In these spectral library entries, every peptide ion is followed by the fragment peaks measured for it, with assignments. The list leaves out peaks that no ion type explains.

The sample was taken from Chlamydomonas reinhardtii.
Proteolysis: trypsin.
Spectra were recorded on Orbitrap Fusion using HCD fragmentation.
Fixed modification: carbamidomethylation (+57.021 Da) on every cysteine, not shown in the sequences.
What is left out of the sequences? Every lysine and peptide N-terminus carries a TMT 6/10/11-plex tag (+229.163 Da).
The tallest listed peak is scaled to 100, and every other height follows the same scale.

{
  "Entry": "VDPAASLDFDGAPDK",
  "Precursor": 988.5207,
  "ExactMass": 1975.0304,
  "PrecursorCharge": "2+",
  "MZ": [230.170,284.125,301.244,329.239,355.161,376.276,444.266,541.319,555.275,584.361,588.357,612.356,655.399,659.395,683.395,716.416,742.430,752.415,766.900,770.426,831.441,855.514,865.501,883.516,978.512,998.536,1093.539,1145.606,1206.616,1260.633,1293.653,1317.657,1360.689,1364.696,1388.691,1514.776,1532.784,1600.760],
  "int": [31,1,11,15,2,40,100,3,2,3,50,10,4,6,12,51,1,2,1,8,8,1,2,4,18,22,9,3,4,21,8,4,4,4,12,1,13,2],
  "annotation": ["tag ion","internal-DPA","a1","b1","internal-DPAA","y1","b2","b3","internal-PAASLD","a4","y3","b4","a5","y4","b5","y5","a6","b6-18","y13^2+","b6","y6","a7","b7-18","b7","y7","b8","y8","b9","y9","b10","y10","b11","a12","y11","b12","y13-18","y13","b14"]
}
Assignment confidence: 99%

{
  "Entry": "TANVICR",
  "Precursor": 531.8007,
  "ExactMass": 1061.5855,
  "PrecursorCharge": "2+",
  "MZ": [112.087,133.043,158.093,175.119,230.171,274.123,303.223,318.124,331.218,335.151,374.264,402.256,431.207,448.233,488.299,516.300,522.798,547.301,587.373,615.368,644.323,661.347,700.454,728.452,732.384,860.490,888.478],
  "int": [6,11,9,48,31,3,6,40,14,7,3,9,7,6,4,55,20,6,23,100,6,12,6,61,31,7,20],
  "annotation": ["immonium R-17","immonium C(cam)","y1-17","y1","tag ion","internal-IC","a1","y2-17","b1","y2","a2","b2","y3-17","y3","a3","b3","p-18^2+","y4","a4","b4","y5-17","y5","a5","b5","y6","a6","b6"]
}
Assignment confidence: 99%

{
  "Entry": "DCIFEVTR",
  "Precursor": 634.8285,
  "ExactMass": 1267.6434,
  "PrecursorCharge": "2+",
  "MZ": [112.087,120.081,158.093,175.119,230.171,259.140,276.168,277.118,345.198,358.210,375.235,477.234,505.227,590.317,618.312,625.824,651.350,764.430,765.380,866.429,894.425,965.494,993.492,1094.531],
  "int": [5,12,7,52,32,21,6,5,23,5,26,6,19,11,40,20,13,9,36,12,100,6,34,14],
  "annotation": ["immonium R-17","immonium F","y1-17","y1","tag ion","y2-17","y2","internal-FE","b1","y3-17","y3","a2","b2","a3","b3","p-18^2+","y5","y6","b4","a5","b5","a6","b6","b7"]
}
Assignment confidence: 99%

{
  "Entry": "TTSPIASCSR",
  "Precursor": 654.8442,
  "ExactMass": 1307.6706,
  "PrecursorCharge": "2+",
  "MZ": [175.119,230.171,245.124,303.221,331.218,405.154,432.267,501.291,519.301,645.837,701.436,729.439,790.387,800.473,877.419,887.505,978.468],
  "int": [40,100,15,12,27,15,20,12,40,88,14,74,55,46,36,25,59],
  "annotation": ["y1","tag ion","y2-17","a1","b1","y3-17","b2","b3-18","b3","p-18^2+","a5","b5","y7","b6","y8","b7","y9"]
}
Assignment confidence: 99%

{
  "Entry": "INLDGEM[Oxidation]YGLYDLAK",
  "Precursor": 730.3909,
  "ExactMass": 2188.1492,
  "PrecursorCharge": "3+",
  "MZ": [136.076,171.112,221.092,230.171,277.085,279.099,311.107,334.108,334.176,343.254,368.127,376.276,392.183,447.313,449.204,457.298,542.384,560.397,570.380,675.425,685.410,742.429,820.479,838.488,843.482,853.465,871.474,951.579,954.512,1000.506,1008.595,1018.511,1117.577,1171.654,1174.594,1181.573,1238.593,1287.675,1323.689,1351.682],
  "int": [60,4,5,14,4,9,5,8,5,5,6,68,6,100,4,11,4,52,17,86,48,16,6,80,6,6,67,12,12,13,18,69,5,10,14,12,51,4,5,15],
  "annotation": ["immonium Y","internal-GL","internal-YG","tag ion","internal-EM[Oxidation]","internal-YD","internal-M[Oxidation]Y","internal-GEM[Oxidation]","internal-YGL","b1","internal-M[Oxidation]YG","y1","internal-LYD","y2","internal-GLYD","b2","a3","y3","b3","y4","b4","b5","y5-18","y5","a6","b6-18","b6","y6","b7-64","b7-18","y7","b7","b8-64","y8","b9-64","b8","b9","b10-64","a10","b10"]
}
Assignment confidence: 99%

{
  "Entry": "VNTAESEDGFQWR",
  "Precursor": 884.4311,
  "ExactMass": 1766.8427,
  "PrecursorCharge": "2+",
  "MZ": [120.080,158.092,159.092,175.119,230.170,301.243,329.239,344.171,361.199,443.283,516.331,544.333,615.369,693.346,744.411,808.378,831.446,875.427,875.922,932.488,960.489,1024.446,1075.513,1132.536,1153.483,1224.535,1251.617,1279.603,1325.576,1407.650,1422.596,1439.621],
  "int": [8,5,7,25,62,24,32,8,5,17,7,15,14,100,25,13,11,21,41,7,9,23,64,19,10,14,6,17,12,10,5,29],
  "annotation": ["immonium F","y1-17","immonium W","y1","tag ion","a1","b1","y2-17","y2","b2","a3","b3","b4","y5","b5","y6","b6","p-18^2+","p-17^2+","a7","b7","y8","b8","b9","y9","y10","a10","b10","y11","b11","y12-17","y12"]
}
Assignment confidence: 99%